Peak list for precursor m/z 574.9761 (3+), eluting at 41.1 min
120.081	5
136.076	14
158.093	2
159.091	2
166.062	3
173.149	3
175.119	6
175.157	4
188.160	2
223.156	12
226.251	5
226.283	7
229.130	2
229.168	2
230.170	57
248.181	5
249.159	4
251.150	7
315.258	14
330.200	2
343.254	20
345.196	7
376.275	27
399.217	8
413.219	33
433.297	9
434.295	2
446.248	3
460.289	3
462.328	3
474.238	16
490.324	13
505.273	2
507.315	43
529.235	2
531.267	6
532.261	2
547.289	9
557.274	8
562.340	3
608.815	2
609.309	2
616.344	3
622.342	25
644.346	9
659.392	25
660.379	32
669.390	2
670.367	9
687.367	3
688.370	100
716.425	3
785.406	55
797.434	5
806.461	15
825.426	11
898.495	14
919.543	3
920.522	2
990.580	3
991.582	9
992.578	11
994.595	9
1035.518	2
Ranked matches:
1. [TMT6plex]-DETIHIYDMK[TMT6plex] (prob. 99%)
Elemental formula: C71[13C]8H125N15[15N]2O23S
Matched intensity: 65%
Bond coverage: 8 of 9
Protein match: p21-activated protein kinase-interacting protein 1 (PAK1IP1, Q9NWT1)
Organism: Homo sapiens
Residues the ladder does not order: T3-I4
Annotation:
120.081	5 [unknown]
136.076	14 [imm(Y)]
158.093	2 [unknown]
159.091	2 [unknown]
166.062	3 [unknown]
173.149	3 [unknown]
175.119	6 [unknown]
175.157	4 [unknown]
188.160	2 [unknown]
223.156	12 [internal-IH-CO]
226.251	5 [unknown]
226.283	7 [unknown]
229.130	2 [unknown]
229.168	2 [unknown]
230.170	57 [whole tag]
248.181	5 [unknown]
249.159	4 [unknown]
251.150	7 [internal-IH]
315.258	14 [unknown]
330.200	2 [unknown]
343.254	20 [unknown]
345.196	7 [b1]
376.275	27 [y1]
399.217	8 [unknown]
413.219	33 [b5(2+)]
433.297	9 [unknown]
434.295	2 [unknown]
446.248	3 [a2]
460.289	3 [unknown]
462.328	3 [unknown]
474.238	16 [b2]
490.324	13 [unknown]
505.273	2 [unknown]
507.315	43 [y2]
529.235	2 [unknown]
531.267	6 [unknown]
532.261	2 [unknown]
547.289	9 [a3]
557.274	8 [b3-H2O]
562.340	3 [unknown]
608.815	2 [unknown]
609.309	2 [unknown]
616.344	3 [unknown]
622.342	25 [y3]
644.346	9 [unknown]
659.392	25 [unknown]
660.379	32 [a4]
669.390	2 [unknown]
670.367	9 [unknown]
687.367	3 [unknown]
688.370	100 [b4]
716.425	3 [unknown]
785.406	55 [y4]
797.434	5 [a5]
806.461	15 [unknown]
825.426	11 [b5]
898.495	14 [y5]
919.543	3 [unknown]
920.522	2 [unknown]
990.580	3 [unknown]
991.582	9 [unknown]
992.578	11 [unknown]
994.595	9 [unknown]
1035.518	2 [unknown]

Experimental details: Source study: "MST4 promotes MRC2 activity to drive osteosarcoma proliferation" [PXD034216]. Sample from Homo sapiens. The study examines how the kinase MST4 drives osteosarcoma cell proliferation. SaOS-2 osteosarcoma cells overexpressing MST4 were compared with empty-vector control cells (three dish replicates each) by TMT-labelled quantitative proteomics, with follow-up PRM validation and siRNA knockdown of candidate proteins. Sample conditions: strain: SaOS-2; material: osteosarcoma cells; tmt mix: MST4 overexpression and empty vector control, three replicates each. The peptides result from digestion with trypsin. Spectra were acquired by HCD fragmentation; the instrument was Orbitrap Fusion.